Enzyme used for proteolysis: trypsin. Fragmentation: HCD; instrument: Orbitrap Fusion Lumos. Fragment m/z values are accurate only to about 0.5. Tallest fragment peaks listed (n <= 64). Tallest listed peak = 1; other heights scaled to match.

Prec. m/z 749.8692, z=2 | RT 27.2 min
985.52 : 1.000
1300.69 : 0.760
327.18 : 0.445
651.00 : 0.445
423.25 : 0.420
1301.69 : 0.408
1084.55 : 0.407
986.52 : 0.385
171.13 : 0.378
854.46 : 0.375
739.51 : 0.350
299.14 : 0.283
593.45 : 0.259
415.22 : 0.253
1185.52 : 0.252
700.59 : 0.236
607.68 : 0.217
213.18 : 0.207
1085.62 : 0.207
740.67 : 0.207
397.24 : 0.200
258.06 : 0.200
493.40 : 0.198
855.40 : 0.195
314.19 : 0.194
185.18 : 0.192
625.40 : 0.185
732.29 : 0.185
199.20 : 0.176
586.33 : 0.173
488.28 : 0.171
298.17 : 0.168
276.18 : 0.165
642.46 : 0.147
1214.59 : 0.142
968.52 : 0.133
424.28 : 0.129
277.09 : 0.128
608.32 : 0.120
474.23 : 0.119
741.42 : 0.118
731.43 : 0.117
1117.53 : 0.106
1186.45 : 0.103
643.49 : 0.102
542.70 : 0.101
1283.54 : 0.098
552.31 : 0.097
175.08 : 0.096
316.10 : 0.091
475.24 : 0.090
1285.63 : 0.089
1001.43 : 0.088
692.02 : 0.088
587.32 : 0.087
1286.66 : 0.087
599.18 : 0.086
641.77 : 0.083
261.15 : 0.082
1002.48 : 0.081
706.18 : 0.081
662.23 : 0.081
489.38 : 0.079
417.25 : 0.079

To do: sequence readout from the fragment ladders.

For the precursor at m/z 749.8692 in charge state 2+, the neutral mass is 1497.724 Da.

With water plus a proton (19.018) as the starting point, the y ladder from the C-terminus reads:
y1 175.08: +156.06 = R
y3 417.25: +242.17 = possibly E + L/I, or K/Q + N
y4 488.28: +71.03 = A
y5 625.40: +137.12 = H
y6 739.51: +114.11 = N
y7 854.46: +114.95 = D
y8 985.52: +131.06 = M
y9 1084.55: +99.03 = V
y10 1185.52: +100.97 = T
y11 1300.69: +115.17 = D
Spacing between the final y ion and MH+: 198.04 = possibly P + T, or V + V

The b ladder begins at 1.007 (a proton) and is read from the N-terminus:
b2 199.20: +198.19 = possibly P + T, or V + V
b3 314.19: +114.99 = D
b4 415.22: +101.03 = T

Result: {198.19}DTVMDNHA{242.17}R, incomplete where a mass is shown.

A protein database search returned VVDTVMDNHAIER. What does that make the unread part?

198.19 Da is VV, whose residues add up to 198.137.
242.17 Da is IE, whose residues add up to 242.127.
Its calculated mass is 1497.725 Da, and the precursor gives 1497.724.

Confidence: high
Assigned peaks: a2 = 171.13 | y1 = 175.08 | b2 = 199.20 | b3 = 314.19 | b4-H2O = 397.24 | b4 = 415.22 | y3 = 417.25 | y4 = 488.28 | y8²⁺ = 493.40 | y10²⁺ = 593.45 | y5-NH3 = 608.32 | y5 = 625.40 | y11²⁺ = 651.00 | y12²⁺ = 700.59 | y6 = 739.51 | y6 iso1 = 740.67 | y7 = 854.46 | y7 iso1 = 855.40 | y8 = 985.52 | y8 iso1 = 986.52 | y9 = 1084.55 | y9 iso1 = 1085.62 | y10 = 1185.52 | y10 iso1 = 1186.45 | y11 = 1300.69 | y11 iso1 = 1301.69